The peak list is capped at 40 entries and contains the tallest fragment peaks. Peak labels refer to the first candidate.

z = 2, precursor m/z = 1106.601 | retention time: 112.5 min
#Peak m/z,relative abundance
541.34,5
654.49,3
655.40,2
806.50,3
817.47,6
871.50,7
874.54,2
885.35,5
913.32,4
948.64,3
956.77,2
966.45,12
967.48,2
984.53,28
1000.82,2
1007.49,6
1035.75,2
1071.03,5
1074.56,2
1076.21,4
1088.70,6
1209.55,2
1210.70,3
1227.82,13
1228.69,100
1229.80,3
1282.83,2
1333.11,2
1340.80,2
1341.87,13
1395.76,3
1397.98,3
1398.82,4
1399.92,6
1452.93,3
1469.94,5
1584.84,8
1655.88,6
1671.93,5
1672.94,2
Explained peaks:
mz,ion
541.34,y5
654.49,y6
817.47,y7
1228.69,y11
1341.87,y12
1469.94,y13
1584.84,y14
1655.88,y15
1007.49,y19^2
871.50,b9
984.53,b10
1282.83,b13
1395.76,b14
1671.93,b16
1210.70,y11-H2O
1452.93,y13-NH3
966.45,b10-H2O
1229.80,y11+i
1672.94,b16+i
Proposed peptides:
* VVTSGLADQLPSNLYIGEVTK[Label:13C(6)15N(2)] (confident)
Modifications: a heavy SILAC label on K21; Formula: C92[13C]6H162N22[15N]2O33; Calculated monoisotopic mass: 2211.1878 Da; Share of listed intensity explained: 75%; Bond coverage: 10 of 20; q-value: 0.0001; Precursor neutral mass: 2211.187 Da; Residues the ladder does not order: T3-L6, P11-N13, G17-K21

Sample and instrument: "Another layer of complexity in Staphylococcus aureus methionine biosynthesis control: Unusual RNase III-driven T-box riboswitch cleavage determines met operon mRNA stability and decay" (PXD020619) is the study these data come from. Taxon: Staphylococcus aureus subsp. aureus str. Newman. Proteolysis was carried out with trypsin. Method used for fragmentation: CID. MS2 resolution: low (0.5 m/z tolerance).